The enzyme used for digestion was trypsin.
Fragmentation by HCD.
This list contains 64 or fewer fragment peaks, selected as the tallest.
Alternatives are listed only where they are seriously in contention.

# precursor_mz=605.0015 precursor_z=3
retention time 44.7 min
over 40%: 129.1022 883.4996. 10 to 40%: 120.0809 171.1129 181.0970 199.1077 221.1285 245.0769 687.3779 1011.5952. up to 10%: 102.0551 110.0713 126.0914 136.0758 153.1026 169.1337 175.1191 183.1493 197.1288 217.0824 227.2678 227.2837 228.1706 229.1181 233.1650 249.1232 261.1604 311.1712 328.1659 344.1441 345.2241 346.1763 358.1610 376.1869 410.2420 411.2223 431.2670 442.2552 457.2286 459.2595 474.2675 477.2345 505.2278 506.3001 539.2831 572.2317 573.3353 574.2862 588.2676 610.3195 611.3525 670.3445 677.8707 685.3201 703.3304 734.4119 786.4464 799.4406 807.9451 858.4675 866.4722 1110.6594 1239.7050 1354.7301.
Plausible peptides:
#1 PTFIDEVKPVNVEAVR [almost certain, 99%]
PTMs: none
Molecular formula: C82H133N21O25
Matched intensity: 85%
Precursor neutral mass: 1811.983 Da
Annotation:
  883.4996 y8
  171.1129 a2
  1011.5952 y9
  687.3779 y6
  181.0970 b2-H2O
  120.0809 immonium F
  199.1077 b2
  245.0769 int. DE
  221.1285 int. TF-CO
  328.1659 b3-H2O
  175.1191 y1
  786.4464 y7
  807.9451 y14 2+
  233.1650 int. FI-CO
  506.3001 y9 2+
  346.1763 b3
  169.1337 int. PV-CO
  358.1610 int. IDE
  1354.7301 y12
  249.1232 int. TF
  442.2552 y8 2+
  474.2675 y4
  677.8707 y12 2+
  1110.6594 y10
  345.2241 y3
  505.2278 int. FIDE
  858.4675 y15 2+
  344.1441 int. DEV
  573.3353 y5
  734.4119 y13 2+
  228.1706 int. VK
  229.1181 int. ID
  376.1869 int. FID
  477.2345 int. TFID
  311.1712 int. PVN
  574.2862 b5
  197.1288 int. PV
  261.1604 int. FI
  703.3304 b6
  1239.7050 y11
  431.2670 a4
  610.3195 int. PVNVEA
  459.2595 b4
  611.3525 y11-H2O 2+
  102.0551 immonium E
  457.2286 int. IDEV
  410.2420 int. PVNV
  685.3201 b6-H2O
  539.2831 int. PVNVE
  866.4722 y8-NH3
  217.0824 int. DE-CO